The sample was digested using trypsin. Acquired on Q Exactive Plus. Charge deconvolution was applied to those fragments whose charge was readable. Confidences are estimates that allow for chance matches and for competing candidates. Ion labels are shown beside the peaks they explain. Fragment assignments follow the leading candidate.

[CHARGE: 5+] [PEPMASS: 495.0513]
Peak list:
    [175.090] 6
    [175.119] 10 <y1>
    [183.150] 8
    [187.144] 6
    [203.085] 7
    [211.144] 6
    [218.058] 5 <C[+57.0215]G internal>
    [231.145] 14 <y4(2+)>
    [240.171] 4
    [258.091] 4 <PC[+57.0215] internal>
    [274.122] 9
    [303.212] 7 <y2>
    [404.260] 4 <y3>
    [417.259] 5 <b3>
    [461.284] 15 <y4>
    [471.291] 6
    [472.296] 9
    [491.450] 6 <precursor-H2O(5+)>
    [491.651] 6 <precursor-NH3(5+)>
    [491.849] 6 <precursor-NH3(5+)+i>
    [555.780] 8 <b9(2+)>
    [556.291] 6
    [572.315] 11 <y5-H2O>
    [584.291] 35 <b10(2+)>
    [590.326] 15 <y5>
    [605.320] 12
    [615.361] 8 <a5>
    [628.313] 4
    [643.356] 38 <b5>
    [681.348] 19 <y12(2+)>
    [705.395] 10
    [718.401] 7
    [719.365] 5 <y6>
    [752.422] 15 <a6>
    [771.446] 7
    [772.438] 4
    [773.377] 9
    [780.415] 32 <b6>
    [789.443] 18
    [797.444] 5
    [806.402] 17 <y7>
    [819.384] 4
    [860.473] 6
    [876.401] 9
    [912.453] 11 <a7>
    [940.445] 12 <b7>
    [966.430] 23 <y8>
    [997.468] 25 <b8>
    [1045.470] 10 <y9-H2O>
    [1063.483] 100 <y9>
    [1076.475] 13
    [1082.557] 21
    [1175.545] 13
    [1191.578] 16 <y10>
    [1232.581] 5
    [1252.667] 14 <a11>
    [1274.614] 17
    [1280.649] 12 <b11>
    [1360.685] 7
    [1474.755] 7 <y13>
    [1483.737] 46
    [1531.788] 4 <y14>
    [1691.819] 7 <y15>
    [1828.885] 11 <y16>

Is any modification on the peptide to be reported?
Yes. Modification entry: carbamidomethylation on C7 and carbamidomethylation on C14.

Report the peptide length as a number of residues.
Length: 21 residues.

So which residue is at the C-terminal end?
It is arginine (R).

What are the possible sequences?
IRFPEHC[+57.0215]GIGIKPC[+57.0215]SEEGTKR (99%)

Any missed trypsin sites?
Uncut after R2 and K20; total 2.

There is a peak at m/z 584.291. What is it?
The ion b10(2+) gives the peak at m/z 584.291; it corresponds to the first 10 residues (IRFPEHCGIG), charge 2+.

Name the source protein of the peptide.
Isocitrate dehydrogenase [NADP] (WP5S18C02_19170, A0A6S5JJM7), residues 188 to 208 (shared; other genes: 6).

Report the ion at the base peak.
m/z: 1063.483 | Ion: y9 | Description: the last 9 residues (PCSEEGTKR), charge 1+